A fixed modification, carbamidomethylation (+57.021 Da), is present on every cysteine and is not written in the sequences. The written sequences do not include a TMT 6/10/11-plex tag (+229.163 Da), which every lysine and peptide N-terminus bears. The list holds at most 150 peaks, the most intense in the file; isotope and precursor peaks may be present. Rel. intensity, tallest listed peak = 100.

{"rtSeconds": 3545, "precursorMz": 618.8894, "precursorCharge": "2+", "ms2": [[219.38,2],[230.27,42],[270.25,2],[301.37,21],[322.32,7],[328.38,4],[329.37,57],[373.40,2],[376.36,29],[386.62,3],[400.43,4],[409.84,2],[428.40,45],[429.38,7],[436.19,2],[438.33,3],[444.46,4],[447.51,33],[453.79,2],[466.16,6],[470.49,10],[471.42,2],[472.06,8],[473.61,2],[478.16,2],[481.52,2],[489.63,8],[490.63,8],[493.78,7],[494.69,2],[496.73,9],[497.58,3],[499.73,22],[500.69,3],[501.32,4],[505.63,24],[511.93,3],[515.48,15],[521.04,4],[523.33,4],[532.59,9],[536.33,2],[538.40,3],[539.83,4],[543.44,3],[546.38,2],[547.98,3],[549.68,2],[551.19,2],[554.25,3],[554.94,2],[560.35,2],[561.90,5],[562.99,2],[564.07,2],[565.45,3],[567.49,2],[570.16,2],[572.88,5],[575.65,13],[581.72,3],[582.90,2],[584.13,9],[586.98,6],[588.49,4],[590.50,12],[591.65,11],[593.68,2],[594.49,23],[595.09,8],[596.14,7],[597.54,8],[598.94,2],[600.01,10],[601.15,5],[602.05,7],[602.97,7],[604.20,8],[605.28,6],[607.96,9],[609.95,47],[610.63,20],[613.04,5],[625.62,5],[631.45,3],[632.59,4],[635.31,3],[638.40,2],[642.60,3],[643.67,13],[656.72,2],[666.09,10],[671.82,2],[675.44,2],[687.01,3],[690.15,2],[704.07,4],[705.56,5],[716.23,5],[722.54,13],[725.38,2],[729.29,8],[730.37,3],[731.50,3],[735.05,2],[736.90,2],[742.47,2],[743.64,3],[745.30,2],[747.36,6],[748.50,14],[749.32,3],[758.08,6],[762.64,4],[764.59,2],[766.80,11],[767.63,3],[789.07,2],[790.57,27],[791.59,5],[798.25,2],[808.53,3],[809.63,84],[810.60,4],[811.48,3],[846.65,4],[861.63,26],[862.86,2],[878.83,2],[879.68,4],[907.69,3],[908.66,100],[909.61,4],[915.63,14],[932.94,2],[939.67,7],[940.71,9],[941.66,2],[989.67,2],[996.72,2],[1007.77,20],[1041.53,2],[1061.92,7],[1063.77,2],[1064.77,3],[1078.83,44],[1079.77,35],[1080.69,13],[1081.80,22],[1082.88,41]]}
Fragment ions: 376.36 y1, 447.51 y2, 594.49 y3, 722.54 y4, 809.63 y5, 908.66 y6, 329.37 b1, 428.40 b2, 515.48 b3, 790.57 b5, 861.63 b6, 705.56 y4-NH3, 301.37 a1, 400.43 a2, 609.95 precursor-H2O++, 810.60 y5 iso1, 909.61 y6 iso1
Sequences that fit:
  VVSQFAK (0.99)
Monoisotopic mass: 1235.7644 Da
Precursor error: -0.1 ppm
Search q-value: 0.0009
Protein: Mitochondrial intermediate peptidase (Mipep, A6H611)
Position in protein: 537-543
Residues whose order the peaks leave open: none

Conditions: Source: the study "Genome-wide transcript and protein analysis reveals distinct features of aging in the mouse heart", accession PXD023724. The analysed material came from Mus musculus. Sample details: strain: Diversity Outbred; material: heart; mixed in run: 10 mice of ages 6, 12 and 18 months, both sexes. Protease: trypsin. Mass spectrometer Orbitrap Fusion, fragmentation CID. MS2 resolution: low (0.5 m/z tolerance).